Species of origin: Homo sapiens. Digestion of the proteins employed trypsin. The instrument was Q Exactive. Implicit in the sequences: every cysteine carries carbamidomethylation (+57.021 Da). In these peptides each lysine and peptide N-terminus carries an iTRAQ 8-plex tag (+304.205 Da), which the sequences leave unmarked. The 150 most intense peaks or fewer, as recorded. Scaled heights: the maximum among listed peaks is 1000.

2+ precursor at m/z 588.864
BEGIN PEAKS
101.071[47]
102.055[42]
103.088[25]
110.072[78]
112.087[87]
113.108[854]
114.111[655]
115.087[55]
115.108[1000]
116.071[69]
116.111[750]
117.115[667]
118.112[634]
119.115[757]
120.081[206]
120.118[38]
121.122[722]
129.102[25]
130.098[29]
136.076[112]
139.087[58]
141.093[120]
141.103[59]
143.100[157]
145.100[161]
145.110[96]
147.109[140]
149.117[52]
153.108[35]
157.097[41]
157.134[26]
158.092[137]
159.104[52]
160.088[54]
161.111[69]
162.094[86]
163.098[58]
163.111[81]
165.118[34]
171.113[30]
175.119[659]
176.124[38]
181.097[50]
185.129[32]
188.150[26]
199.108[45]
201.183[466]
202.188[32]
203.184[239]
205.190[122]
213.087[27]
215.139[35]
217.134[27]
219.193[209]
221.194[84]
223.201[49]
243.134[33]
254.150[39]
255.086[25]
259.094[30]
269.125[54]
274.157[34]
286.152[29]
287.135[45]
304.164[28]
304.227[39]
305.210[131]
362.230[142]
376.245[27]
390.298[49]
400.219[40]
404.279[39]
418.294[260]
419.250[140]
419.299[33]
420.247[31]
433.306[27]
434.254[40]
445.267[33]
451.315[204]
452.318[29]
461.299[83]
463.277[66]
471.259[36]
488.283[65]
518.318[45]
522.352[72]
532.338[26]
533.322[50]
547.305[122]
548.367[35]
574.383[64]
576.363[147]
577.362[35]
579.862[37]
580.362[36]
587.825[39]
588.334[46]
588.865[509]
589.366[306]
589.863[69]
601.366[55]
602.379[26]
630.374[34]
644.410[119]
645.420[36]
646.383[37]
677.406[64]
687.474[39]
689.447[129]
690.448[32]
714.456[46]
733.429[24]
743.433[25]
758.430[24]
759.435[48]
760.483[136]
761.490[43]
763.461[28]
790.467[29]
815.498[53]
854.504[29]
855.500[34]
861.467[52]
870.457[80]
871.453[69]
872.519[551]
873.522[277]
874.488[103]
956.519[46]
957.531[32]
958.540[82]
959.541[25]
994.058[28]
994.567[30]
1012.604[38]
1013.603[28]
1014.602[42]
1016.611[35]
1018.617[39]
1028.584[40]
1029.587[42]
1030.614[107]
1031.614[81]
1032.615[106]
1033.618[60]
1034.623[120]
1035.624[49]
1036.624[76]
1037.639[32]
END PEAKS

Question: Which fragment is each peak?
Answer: 175.12 y1 +R, 304.16 y2 +E, 488.28 y4 +AL, 601.37 y5 +L, 714.46 y6 +L, 815.50 y7 +T, 362.23 b1 +G, 463.28 b2 +T, 576.36 b3 +L, 689.45 b4 +L, 760.48 b5 +A, 158.09 y1-NH3, 286.15 y2-H2O, 287.14 y2-NH3, 400.22 y3-NH3, 471.26 y4-NH3, 445.27 b2-H2O, 548.37 a3, 579.86 p-H2O^2, 588.87 p^2, 102.06 E immonium, 112.09 R-NH3 immonium, 305.21 intact tag, 113.11 reporter ion, 114.11 reporter ion, 115.11 reporter ion, 116.11 reporter ion, 117.12 reporter ion, 118.11 reporter ion, 119.12 reporter ion, 120.12 reporter ion, 121.12 reporter ion, 176.12 y1 13C, 577.36 b3 13C, 580.36 p-H2O^2 13C, 589.37 p^2 13C, 589.86 p^2 13C2, 690.45 b4 13C, 761.49 b5 13C

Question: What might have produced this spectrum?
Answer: GTLLALER - almost certain, 99%

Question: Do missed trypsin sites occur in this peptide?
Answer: It has none.